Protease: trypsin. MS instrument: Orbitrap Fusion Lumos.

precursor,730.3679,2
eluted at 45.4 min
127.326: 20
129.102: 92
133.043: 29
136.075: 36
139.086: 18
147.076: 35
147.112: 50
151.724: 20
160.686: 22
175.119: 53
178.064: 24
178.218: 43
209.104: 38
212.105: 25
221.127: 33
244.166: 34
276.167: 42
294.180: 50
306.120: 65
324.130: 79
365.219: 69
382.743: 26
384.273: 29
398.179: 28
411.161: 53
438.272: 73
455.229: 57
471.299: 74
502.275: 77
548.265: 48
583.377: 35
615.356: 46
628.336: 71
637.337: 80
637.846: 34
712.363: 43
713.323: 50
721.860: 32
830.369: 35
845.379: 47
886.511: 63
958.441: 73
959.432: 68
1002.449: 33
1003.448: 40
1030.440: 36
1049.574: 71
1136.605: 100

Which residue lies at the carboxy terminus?
Residue: lysine (K).

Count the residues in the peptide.
Residues: 13.

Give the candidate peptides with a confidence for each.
{"GEHSYTGIIHAFK": "99%"}

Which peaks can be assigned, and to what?
| m/z | ion |
|---|---|
| 129.10 | y1-H2O |
| 136.08 | Y immonium |
| 147.11 | y1 |
| 209.10 | internal HA |
| 294.18 | y2 |
| 306.12 | b3-H2O |
| 324.13 | b3 |
| 365.22 | y3 |
| 411.16 | b4 |
| 502.28 | y4 |
| 548.27 | b10^2+ |
| 615.36 | y5 |
| 628.34 | y11-H2O^2+ |
| 637.34 | y11^2+ |
| 721.86 | precursor-NH3^2+ |
| 845.38 | b8 |
| 886.51 | y8 |
| 1049.57 | y9 |
| 1136.61 | y10 |

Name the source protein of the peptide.
Solute carrier family 25 member 16 (SLC25A16, P16260), residues 164 to 176.

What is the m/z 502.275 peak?
Identity of m/z 502.275: y4 - the last 4 residues (HAFK), charge 1+.

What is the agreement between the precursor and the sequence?
The calculated m/z equals 730.3701; accordingly, the error equals -3.0 ppm.